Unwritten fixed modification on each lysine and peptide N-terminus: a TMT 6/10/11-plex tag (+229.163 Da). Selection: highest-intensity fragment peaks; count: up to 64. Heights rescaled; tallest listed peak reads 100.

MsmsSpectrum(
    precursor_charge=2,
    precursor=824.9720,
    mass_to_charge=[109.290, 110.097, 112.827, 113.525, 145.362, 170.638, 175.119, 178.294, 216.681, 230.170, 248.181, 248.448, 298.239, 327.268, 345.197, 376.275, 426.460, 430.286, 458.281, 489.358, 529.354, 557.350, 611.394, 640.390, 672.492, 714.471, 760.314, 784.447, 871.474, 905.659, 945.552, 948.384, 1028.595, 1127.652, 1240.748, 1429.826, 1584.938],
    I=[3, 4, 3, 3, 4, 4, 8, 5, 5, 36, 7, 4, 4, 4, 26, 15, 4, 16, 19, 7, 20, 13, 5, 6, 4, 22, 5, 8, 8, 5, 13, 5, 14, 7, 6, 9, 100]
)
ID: DLVM[Oxidation]GSSPQLK, 0.99
PTMs: oxidation on M4 | Molecular formula: C66[13C]8H127N15[15N]2O22S | Matched intensity: 52% | Backbone bonds with an ion: 7 of 10 | Observed mass: 1647.929 Da | Residues whose order the peaks leave open: G5-S7, P8-Q9
Fragment annotation: y_1+ +K (376.28) | y_2+ +L (489.36) | y_4+ +PQ (714.47) | y_7+ +GSS (945.55) | b_1+ +D (345.20) | b_2+ +L (458.28) | b_3+ +V (557.35) | y_8-CH4SO+ (1028.60) | y_10-CH4SO+ (1240.75) | b_4-CH4SO+ (640.39) | b_7-CH4SO+ (871.47) | a_2+ (430.29) | a_3+ (529.35) | intact tag (230.17)

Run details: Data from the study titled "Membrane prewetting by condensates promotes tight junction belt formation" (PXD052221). Organism: Canis lupus familiaris. Conditions of this sample: strain: MDCK-II. For digestion, trypsin was used. Acquisition instrument: Orbitrap Fusion Lumos.